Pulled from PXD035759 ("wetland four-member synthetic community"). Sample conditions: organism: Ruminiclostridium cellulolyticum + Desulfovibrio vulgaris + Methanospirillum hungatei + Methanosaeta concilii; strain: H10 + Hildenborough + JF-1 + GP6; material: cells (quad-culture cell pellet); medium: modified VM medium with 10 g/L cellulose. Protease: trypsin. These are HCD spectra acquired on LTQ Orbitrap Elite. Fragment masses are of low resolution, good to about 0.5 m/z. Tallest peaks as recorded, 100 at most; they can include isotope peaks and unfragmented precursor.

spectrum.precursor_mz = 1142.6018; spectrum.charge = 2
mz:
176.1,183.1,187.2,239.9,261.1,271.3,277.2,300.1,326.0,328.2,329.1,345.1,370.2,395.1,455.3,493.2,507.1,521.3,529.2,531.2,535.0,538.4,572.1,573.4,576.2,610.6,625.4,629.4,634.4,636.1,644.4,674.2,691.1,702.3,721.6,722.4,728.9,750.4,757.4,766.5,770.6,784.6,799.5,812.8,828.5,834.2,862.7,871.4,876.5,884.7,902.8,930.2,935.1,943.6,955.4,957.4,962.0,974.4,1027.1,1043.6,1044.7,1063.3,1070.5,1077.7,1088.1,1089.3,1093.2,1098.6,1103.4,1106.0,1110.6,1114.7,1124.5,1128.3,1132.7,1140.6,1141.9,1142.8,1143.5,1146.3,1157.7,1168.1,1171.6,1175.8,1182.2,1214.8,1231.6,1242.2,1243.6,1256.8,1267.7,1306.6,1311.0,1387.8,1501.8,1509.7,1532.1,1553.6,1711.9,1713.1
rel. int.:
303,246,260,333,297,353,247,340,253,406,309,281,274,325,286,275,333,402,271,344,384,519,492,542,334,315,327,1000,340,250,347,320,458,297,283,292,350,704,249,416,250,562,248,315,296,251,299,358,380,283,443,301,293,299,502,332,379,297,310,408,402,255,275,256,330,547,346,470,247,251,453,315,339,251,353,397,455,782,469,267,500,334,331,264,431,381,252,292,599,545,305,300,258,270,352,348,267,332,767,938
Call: SLGSNNPINMVNATIEGLAQLK (prob. 99%)
Theoretical neutral mass: 2283.1893 Da | Explained intensity: 18% | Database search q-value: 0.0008 | From protein: Small ribosomal subunit protein uS5 (rpsE, B8I7Z6) | Protein positions: 128-149 | Taxon: Ruminiclostridium cellulolyticum | Neutral mass: 2283.189 Da | Stretches of unproven order: S1-S4, P7-I8, A13-T14, I15-E16, G17-K22
Annotated peaks: y(6) 629.4, y(16) isotope 1713.1, y(16) 1711.9, y(12) 1256.8, b(6) 573.4, y(11) 1157.7, y(10) 1043.6, y(8) 871.4, y(14) 1501.8, b(4) 345.1, y(3)-H2O 370.2, y(13) 1387.8, b(2)-H2O 183.1